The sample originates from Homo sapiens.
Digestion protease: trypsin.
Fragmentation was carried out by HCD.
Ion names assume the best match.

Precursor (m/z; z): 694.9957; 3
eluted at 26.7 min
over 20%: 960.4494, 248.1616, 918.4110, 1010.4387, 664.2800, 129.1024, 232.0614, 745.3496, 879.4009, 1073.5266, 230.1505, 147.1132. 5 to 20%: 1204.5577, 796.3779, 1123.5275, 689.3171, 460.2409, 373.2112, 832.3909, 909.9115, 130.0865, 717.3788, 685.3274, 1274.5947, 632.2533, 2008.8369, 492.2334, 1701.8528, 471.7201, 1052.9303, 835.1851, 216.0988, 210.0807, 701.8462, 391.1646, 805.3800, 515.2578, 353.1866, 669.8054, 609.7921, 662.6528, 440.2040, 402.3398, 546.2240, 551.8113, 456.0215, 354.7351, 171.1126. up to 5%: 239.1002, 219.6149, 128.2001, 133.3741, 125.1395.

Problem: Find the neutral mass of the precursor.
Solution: That works out to 2081.965 Da: (m/z − 1.00728) × 3.

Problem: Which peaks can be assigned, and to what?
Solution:
y1 +K	147.1132
y2 +T	248.1616
y4 +ED	492.2334
y6 +GD	664.2800
y8 +SK	879.4009
y8^2+	440.2040
y9 +M	1010.4387
y10 +L	1123.5275
y12^2+ +SQ	669.8054
b5	515.2578
b7 +TE	745.3496
b8 +S	832.3909
b9 +Q	960.4494
b10 +L	1073.5266
b11 +M	1204.5577
b15^2+	796.3779
b17^2+ +ED	918.4110
y1-H2O	129.1024
y1-NH3	130.0865
y2-H2O	230.1505
b9-H2O^2+	471.7201
b13-NH3^2+	701.8462
b17-NH3^2+	909.9115
precursor-NH3^3+	689.3171
internal SQ	216.0988

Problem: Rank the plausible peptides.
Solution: SRSPSTESQLMSKGDEDTK (99%)